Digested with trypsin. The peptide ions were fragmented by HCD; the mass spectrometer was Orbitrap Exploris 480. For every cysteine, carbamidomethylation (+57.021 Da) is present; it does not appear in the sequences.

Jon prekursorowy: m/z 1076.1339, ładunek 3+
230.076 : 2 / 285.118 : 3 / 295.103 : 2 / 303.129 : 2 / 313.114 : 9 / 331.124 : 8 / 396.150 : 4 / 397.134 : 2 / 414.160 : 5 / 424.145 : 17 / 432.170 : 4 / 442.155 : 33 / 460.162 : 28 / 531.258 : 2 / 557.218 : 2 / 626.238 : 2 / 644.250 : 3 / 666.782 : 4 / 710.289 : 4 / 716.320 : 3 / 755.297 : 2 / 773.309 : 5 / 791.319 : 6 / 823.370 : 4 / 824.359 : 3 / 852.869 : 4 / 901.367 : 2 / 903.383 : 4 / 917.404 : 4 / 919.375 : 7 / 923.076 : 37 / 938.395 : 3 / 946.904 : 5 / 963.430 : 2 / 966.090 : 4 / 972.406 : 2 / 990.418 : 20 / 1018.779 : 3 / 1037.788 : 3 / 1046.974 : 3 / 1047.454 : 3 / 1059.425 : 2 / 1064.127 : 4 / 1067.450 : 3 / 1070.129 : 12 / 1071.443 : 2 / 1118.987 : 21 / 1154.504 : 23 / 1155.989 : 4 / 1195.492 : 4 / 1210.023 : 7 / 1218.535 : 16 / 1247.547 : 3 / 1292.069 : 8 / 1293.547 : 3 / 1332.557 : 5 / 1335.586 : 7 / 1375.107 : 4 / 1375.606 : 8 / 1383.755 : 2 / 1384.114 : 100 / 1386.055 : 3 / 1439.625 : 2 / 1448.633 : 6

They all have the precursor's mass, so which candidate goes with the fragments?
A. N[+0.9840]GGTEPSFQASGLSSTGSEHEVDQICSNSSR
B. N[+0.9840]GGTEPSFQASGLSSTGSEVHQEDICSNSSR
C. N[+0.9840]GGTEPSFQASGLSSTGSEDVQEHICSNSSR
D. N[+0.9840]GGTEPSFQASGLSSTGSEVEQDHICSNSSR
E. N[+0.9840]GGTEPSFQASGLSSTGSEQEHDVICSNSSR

(B)

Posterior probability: 0.99
Fragment annotation:
ion	m/z
b3	230.076
a4	303.129
b4-H2O	313.114
b4	331.124
a5	432.170
b5-H2O	442.155
b5	460.162
internal PSFQA	531.258
b6	557.218
b7-H2O	626.238
b7	644.250
y11^2	666.782
y6	710.289
y12^2	716.320
b8-H2O	773.309
b8	791.319
y7	823.370
y14^2	824.359
y15^2	852.869
b9-H2O	901.367
y16^2	903.383
b9	919.375
y8	938.395
y17^2	946.904
b10-H2O	972.406
b10	990.418
y29^3	1018.779
y30^3	1037.788
y19^2	1046.974
b11-H2O	1059.425
y9	1067.450
prec-H2O^3	1070.129
y21^2	1118.987
y22^2	1154.504
y10	1195.492
y23-NH3^2	1210.023
y23^2	1218.535
b13	1247.547
y24^2	1292.069
y11	1332.557
y25^2	1335.586
y26-H2O^2	1375.107
y26-NH3^2	1375.606
y26^2	1384.114
y27^2	1448.633